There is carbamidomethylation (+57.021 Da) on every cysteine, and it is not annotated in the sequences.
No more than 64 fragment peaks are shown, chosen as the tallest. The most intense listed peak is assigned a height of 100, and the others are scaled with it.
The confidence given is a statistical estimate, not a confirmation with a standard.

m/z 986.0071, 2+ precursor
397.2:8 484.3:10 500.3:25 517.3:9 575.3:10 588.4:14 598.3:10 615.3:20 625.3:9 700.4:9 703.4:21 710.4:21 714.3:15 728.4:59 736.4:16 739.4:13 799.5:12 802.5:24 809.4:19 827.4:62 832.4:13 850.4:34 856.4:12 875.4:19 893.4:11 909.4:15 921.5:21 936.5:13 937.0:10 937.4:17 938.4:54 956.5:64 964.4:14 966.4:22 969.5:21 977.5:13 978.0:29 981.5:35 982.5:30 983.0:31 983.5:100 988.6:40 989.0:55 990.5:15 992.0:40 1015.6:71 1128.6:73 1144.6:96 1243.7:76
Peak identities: 500.3 b5; 588.4 y5; 700.4 a6; 703.4 y6; 710.4 b6-H2O; 728.4 b6; 736.4 y13²⁺; 799.5 a7; 802.5 y7; 809.4 b7-H2O; 827.4 b7; 856.4 b16²⁺; 938.4 b8-H2O; 956.5 b8; 1015.6 y10; 1144.6 y11; 1243.7 y12
Best candidate: LSDLAK[+100.0160]VEGGVVDLNTLK
Est. probability: 40%
Observed mass: 1970.000 Da

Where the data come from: Protease: trypsin. Fragments were measured at unit resolution, so match them within 0.5 m/z.